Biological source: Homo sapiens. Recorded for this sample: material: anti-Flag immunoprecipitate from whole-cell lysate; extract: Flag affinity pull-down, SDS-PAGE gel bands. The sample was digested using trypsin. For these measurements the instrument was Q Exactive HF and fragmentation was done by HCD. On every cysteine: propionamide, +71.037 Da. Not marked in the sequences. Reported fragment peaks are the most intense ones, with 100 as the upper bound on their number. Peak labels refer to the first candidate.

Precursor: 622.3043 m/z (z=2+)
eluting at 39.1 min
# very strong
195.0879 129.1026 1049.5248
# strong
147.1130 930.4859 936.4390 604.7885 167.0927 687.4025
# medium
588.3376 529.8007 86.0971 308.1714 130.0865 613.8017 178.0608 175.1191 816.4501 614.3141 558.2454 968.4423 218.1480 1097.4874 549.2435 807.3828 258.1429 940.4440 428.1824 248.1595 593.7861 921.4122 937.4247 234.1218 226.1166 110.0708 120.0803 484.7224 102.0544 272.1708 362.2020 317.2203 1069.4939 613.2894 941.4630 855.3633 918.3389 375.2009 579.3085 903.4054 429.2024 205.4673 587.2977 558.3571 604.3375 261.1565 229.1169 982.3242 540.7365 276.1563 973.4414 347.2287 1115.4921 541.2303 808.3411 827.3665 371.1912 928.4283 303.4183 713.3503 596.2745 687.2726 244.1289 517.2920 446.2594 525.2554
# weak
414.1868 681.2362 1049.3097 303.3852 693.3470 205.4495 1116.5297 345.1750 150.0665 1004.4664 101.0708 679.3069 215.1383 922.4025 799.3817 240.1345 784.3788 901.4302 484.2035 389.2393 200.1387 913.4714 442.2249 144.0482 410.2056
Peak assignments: no assignments
Best hit: none found